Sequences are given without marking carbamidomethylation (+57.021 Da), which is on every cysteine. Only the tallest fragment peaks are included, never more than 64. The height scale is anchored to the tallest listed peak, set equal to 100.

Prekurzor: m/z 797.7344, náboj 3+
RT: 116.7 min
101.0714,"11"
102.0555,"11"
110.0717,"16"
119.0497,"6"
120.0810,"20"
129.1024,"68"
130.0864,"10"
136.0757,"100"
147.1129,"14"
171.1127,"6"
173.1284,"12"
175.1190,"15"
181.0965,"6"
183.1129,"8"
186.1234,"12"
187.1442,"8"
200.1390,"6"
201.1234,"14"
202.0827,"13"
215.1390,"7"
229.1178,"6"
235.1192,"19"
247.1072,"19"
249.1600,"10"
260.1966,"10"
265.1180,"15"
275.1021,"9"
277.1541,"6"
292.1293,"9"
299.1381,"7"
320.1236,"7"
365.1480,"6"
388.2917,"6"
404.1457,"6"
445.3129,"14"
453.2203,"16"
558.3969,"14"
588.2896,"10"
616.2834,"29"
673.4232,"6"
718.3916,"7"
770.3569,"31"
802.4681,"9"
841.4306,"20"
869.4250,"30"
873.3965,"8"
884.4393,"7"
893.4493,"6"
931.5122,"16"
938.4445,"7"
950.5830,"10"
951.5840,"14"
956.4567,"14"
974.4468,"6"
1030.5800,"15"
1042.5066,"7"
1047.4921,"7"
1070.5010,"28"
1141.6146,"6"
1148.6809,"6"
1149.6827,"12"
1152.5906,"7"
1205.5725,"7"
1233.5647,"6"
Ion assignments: 136.0757 imm. Y | 129.1024 y1-H2O | 770.3569 b7 | 869.4250 b8 | 616.2834 b5 | 1070.5010 b10 | 841.4306 a8 | 453.2203 b4 | 931.5122 y8 | 1030.5800 y9 | 956.4567 b9 | 558.3969 y5 | 147.1129 y1 | 445.3129 y4 | 201.1234 VE-CO internal | 202.0827 SN internal | 186.1234 GK internal | 102.0555 imm. E | 101.0714 imm. Q | 130.0864 y1-NH3 | 260.1966 y2 | 588.2896 a5 | 292.1293 YQ internal | 802.4681 y7 | 1042.5066 a10 | 938.4445 b9-H2O | 1205.5725 a11 | 171.1127 IG internal | 229.1178 VE internal | 1233.5647 b11 | 365.1480 SNY internal | 673.4232 y6 | 1141.6146 y10-NH3 | 388.2917 y3
Suggested sequence: [-17.0265]-QQGRYPGVSNYQVEEDIGKLK (confident, 99%)
Elemental formula: C105H163N29O35
Calculated mass: 2390.1866 Da
Matched intensity: 67%
Bonds covered: 16 of 20
From protein: NEDD8-activating enzyme E1 regulatory subunit (NAE1, Q13564)
Protein positions: 438-458
Organism: Homo sapiens
Precursor neutral mass: 2390.181 Da
Order taken from the database: Q1-R4, P6-G7

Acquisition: The sample was prepared from Homo sapiens. Sample details: material: primary fibroblasts; treatment: interleukin 1-beta; extract: cytoplasmic fraction; method: Q Exactive, data-dependent, label-free. The sample was digested using trypsin. Precursor fragmentation: HCD.